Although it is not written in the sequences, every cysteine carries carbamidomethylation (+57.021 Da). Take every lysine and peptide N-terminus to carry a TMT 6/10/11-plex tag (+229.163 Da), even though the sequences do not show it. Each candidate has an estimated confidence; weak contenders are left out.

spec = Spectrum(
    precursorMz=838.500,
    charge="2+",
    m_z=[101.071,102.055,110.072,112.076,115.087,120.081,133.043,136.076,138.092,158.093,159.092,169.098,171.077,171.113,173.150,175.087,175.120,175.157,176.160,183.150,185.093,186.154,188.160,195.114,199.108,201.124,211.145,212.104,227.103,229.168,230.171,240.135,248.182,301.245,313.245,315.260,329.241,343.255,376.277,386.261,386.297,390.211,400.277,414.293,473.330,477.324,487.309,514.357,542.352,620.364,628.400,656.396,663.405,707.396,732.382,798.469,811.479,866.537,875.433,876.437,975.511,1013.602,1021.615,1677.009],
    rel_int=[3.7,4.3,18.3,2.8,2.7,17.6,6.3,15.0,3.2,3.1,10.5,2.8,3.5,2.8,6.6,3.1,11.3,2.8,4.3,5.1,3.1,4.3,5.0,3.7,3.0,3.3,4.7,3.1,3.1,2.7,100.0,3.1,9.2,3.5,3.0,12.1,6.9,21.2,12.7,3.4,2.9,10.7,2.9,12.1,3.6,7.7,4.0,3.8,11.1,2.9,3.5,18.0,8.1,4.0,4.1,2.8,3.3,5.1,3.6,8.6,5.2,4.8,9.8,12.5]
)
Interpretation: LAQNPLFWKT
Confidence: confident, 99%
Other contenders: none
Mods: only the fixed ones
Theoretical neutral mass: 1674.9863 Da
Matched intensity: 50%
From protein: Protein Hikeshi (HIKESHI, Q53FT3)
Protein's organism: Homo sapiens
Order not fixed by the main ion series: P5-L6, K9-T10
Ion assignments: 101.071 is Q immonium; 102.055 is y1-H2O; 120.081 is F immonium; 159.092 is W immonium; 230.171 is tag ion; 315.260 is a1; 343.255 is b1; 386.297 is a2; 414.293 is b2; 477.324 is y2; 514.357 is a3; 542.352 is b3; 628.400 is a4; 656.396 is b4; 663.405 is y3; 866.537 is b6; 1013.602 is b7

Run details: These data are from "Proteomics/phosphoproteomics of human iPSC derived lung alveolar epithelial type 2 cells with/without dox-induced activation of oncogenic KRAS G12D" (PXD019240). The material is from Homo sapiens. enzyme=trypsin. Spectra were acquired on Q Exactive HF-X. The software merged each recognised isotope cluster into one peak at charge 1.